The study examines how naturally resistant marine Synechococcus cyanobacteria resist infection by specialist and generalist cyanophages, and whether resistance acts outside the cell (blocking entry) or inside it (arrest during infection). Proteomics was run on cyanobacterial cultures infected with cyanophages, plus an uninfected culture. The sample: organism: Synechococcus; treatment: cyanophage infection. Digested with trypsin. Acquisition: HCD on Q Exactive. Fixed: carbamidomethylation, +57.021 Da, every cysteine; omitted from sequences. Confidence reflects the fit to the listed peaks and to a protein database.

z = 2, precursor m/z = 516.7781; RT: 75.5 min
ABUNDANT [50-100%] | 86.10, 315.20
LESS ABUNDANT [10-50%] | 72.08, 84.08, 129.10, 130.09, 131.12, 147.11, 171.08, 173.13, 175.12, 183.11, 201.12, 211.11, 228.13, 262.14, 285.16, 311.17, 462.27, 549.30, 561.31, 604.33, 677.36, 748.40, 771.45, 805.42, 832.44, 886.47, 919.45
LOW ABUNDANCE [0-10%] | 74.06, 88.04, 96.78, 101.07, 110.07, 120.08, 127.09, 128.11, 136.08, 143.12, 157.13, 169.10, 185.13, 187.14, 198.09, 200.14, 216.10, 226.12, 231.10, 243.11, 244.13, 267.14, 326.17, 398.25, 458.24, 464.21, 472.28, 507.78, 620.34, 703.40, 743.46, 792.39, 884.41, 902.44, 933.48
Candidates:
* LNGAGASFPAK [0.99]
Modifications: none
Theoretical neutral mass: 1031.5400 Da
Mass error: +1.6 ppm
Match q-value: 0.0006
Labelled peaks:
immonium K-NH3	84.08
immonium L/I	86.10
immonium F	120.08
y1-H2O+	129.10
y1-NH3+	130.09
y1+	147.11
int. PA	169.10
int. GAS-H2O	198.09
a2+	200.14
y2-NH3+	201.12
b2-NH3+	211.11
int. GAS	216.10
b2+	228.13
int. NGA	243.11
b3-H2O+	267.14
b3+	285.16
y3+	315.20
y4+	462.27
y5+	549.30
y6+	620.34
y7+	677.36
y8+	748.40
y9+	805.42
y10-NH3+	902.44
y10+	919.45